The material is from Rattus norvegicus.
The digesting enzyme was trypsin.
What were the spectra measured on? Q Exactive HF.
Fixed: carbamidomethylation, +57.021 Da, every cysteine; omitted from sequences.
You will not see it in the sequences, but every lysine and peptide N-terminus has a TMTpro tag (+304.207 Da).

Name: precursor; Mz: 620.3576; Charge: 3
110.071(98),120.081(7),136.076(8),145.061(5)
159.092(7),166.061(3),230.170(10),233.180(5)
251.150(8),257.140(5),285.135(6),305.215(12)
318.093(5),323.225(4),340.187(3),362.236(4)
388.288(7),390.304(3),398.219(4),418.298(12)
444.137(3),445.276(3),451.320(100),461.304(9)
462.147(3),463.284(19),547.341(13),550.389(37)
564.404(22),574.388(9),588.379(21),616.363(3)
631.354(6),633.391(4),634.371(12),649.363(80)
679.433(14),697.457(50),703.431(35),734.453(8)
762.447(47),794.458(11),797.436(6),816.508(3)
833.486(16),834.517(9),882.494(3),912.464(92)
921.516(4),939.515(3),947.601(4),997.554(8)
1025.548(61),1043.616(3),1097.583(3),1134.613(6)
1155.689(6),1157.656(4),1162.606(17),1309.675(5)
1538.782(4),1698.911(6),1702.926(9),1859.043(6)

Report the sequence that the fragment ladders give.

Converting the precursor at m/z 620.3576 (3+) to neutral mass gives 1858.051 Da.

y ladder, read from the C-terminal end, beginning with water plus a proton (19.018):
y1 451.320: +432.302 = K(+304.21)
y2 550.389: +99.069 = V
y3 697.457: +147.068 = F
y4 834.517: +137.060 = H
y5 947.601: +113.084 = L/I
Step from the final y ion to the whole peptide (MH+): 911.46 = a gap that this step does not resolve

b series, N-terminal residue first, counted from a proton (1.007):
b1 418.298: +417.291 = L/I with the terminal +304.21
b2 547.341: +129.043 = E
b3 634.371: +87.030 = S
b4 797.436: +163.065 = Y
b5 912.464: +115.028 = D
b6 1025.548: +113.084 = L/I
b7 1162.606: +137.058 = H
b8 1309.675: +147.069 = F
From the last b ion to the whole peptide (MH+, less water): 531.37 = a mass that would fit K(+304.21) + V

Result: IESYDLHFVK, 1858.049 Da (calculated). Telling L from I takes more than these masses.

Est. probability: 0.99
Identified fragments: {"imm(H)": 110.071, "imm(F)": 120.081, "imm(Y)": 136.076, "internal-LH": 251.150, "internal-HF-CO": 257.140, "internal-HF": 285.135, "intact tag": 305.215, "a1": 390.304, "internal-LHF": 398.219, "b1": 418.298, "y1": 451.320, "b2": 547.341, "y2": 550.389, "b3-H2O": 616.363, "b3": 634.371, "y3": 697.457, "b4": 797.436, "y4-H2O": 816.508, "y4": 834.517, "b5": 912.464, "y5": 947.601, "a6": 997.554, "b6": 1025.548, "a7": 1134.613, "b7": 1162.606, "b8": 1309.675}